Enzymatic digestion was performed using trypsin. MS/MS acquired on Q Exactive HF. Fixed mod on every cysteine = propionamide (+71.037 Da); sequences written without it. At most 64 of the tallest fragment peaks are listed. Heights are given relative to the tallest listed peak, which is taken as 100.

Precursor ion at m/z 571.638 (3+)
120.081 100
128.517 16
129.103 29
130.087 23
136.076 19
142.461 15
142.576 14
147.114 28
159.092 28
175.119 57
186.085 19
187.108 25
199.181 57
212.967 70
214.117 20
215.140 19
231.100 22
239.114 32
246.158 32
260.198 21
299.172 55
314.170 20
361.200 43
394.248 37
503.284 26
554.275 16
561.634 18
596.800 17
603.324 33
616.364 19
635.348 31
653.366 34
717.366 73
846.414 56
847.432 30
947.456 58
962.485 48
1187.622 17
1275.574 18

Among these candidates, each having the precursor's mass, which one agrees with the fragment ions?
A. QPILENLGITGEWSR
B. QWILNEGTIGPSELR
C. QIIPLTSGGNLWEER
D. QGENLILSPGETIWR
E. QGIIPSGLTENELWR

Option E, QGIIPSGLTENELWR. Series b and y, matched ions: 1 for A, 1 for B, 2 for C, 3 for D and 9 for E.

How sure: 0.99
Annotated peaks:
159.092: imm W
175.119: y1+
186.085: b2+
215.140: internal LT
231.100: internal TE
299.172: b3+
361.200: y2+
394.248: b4-H2O+
603.324: y4+
635.348: b7-H2O+
653.366: b7+
717.366: y5+
846.414: y6+
947.456: y7+